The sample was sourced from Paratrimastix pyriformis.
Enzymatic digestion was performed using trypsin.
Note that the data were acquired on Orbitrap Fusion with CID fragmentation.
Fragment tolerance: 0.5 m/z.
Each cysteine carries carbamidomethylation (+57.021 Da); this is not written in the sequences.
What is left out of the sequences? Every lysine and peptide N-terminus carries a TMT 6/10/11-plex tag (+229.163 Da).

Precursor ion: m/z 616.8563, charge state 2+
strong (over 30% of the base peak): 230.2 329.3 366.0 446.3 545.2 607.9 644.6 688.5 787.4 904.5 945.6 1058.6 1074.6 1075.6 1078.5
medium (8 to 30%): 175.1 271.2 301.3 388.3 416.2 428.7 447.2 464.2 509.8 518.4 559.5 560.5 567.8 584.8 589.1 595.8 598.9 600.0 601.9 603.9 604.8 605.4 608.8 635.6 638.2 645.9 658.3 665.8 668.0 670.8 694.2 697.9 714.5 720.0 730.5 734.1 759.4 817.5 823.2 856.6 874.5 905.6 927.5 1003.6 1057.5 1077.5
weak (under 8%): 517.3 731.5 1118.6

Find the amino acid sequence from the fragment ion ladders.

For precursor m/z 616.8563 and charge 2+: neutral mass 1231.698 Da.

y series from the C-terminal end, starting value H2O + H+ (19.018):
y1 175.1: +156.1 = R
y ion 446.3: +271.2 = a gap (could be D + R, in either order)
y ion 688.5: +242.2 = a gap (could be E + L/I, or N + Q, in either order)
y ion 817.5: +129.0 = E
y ion 904.5: +87.0 = S
What is left from the last y ion to MH+: 328.2 = V with the terminal +229.16

b series, N-terminal end first, starting from the mass of a proton (1.007):
b1 329.3: +328.3 = V with the terminal +229.16
b2 416.2: +86.9 = S
b3 545.2: +129.0 = E
b4 658.3: +113.1 = L/I
b5 787.4: +129.1 = E
b6 874.5: +87.1 = S
b7 945.6: +71.1 = A
b8 1058.6: +113.0 = L/I
The whole peptide (MH+ - H2O) lies 156.1 above the last b ion, matching R

The peptide that matches is VSELESALR, with a calculated mass of 1231.698 Da. These steps cannot tell L from I.

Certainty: 99%
Fragment matches: 175.1 is y1, 446.3 is y4, 688.5 is y6, 817.5 is y7, 904.5 is y8, 329.3 is b1, 416.2 is b2, 545.2 is b3, 658.3 is b4, 787.4 is b5, 874.5 is b6, 945.6 is b7, 1058.6 is b8, 271.2 is y2-NH3, 856.6 is b6-H2O, 927.5 is b7-H2O, 301.3 is a1, 388.3 is a2, 517.3 is a3, 759.4 is a5, 607.9 is precursor-H2O^2, 447.2 is y4 iso1, 905.6 is y8 iso1